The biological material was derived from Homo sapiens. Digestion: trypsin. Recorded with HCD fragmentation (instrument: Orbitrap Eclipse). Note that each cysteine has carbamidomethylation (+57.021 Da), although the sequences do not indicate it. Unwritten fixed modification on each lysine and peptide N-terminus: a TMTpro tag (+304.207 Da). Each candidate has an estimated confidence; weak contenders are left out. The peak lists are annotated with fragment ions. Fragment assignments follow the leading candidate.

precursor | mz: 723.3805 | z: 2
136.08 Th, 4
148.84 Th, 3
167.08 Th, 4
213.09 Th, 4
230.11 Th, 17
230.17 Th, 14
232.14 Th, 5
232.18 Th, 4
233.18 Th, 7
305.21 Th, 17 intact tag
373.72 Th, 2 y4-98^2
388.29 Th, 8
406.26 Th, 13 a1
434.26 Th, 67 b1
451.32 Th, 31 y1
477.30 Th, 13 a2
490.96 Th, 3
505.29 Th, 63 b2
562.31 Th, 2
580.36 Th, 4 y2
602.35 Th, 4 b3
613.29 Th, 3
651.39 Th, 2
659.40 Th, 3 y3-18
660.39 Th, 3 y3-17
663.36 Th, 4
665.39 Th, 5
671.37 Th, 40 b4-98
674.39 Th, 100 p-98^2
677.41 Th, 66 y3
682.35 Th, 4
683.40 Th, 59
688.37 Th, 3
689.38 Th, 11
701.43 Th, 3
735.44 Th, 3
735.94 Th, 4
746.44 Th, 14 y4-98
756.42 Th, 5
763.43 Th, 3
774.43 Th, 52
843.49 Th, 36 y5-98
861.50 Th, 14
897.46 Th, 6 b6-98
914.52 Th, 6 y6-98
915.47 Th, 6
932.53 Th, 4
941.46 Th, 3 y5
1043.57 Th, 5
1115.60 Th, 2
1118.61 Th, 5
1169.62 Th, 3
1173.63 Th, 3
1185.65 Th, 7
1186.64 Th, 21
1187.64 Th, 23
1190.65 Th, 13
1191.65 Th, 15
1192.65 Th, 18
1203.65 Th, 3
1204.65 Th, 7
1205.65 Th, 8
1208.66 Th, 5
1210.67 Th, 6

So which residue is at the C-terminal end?
That is lysine (K).

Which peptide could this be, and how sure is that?
  EAPS[Phospho]PEK [99%]